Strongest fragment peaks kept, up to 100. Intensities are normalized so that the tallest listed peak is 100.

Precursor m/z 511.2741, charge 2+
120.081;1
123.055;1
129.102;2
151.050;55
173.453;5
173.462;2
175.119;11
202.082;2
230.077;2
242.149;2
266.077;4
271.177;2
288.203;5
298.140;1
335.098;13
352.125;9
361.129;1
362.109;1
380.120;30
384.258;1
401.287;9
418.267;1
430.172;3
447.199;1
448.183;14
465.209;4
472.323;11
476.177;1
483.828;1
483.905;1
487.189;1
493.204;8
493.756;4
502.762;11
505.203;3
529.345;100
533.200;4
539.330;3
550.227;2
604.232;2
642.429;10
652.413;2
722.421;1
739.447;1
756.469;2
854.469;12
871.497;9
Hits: not identified

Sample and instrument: Proteins were digested with trypsin. MS instrument: Orbitrap Fusion.